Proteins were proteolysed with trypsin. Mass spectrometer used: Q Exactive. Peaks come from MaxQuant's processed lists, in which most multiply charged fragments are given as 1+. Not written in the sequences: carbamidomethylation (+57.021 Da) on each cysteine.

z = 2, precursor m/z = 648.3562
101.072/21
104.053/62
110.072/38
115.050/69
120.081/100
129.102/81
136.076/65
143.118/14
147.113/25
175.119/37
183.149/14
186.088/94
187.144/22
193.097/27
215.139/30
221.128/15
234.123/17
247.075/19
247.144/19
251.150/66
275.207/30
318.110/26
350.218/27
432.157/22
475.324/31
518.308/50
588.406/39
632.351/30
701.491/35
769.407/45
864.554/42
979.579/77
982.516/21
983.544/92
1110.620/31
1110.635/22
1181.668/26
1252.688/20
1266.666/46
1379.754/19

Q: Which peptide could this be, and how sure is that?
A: [+43.0058]-AAMDYILSIKK - 0.85; else other - 0.15

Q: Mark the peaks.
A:
147.113 y1
275.207 y2
475.324 y4
588.406 y5
701.491 y6
864.554 y7
979.579 y8
1110.620 y9
1181.668 y10
115.050 b1
186.088 b2
432.157 b4
129.102 y1-H2O
247.075 MD internal
318.110 AMD internal
104.053 immonium M
136.076 immonium Y

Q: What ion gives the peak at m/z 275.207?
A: m/z: 275.207 | Ion: y2 | Description: the last 2 residues (KK), charge 1+

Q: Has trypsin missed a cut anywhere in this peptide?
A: The missed-cleavage count is 1, with no cut after K10.

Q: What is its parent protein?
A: TCTP domain-containing protein (NEMVEDRAFT_v1g132059, A7SUA9), residues 80 to 90.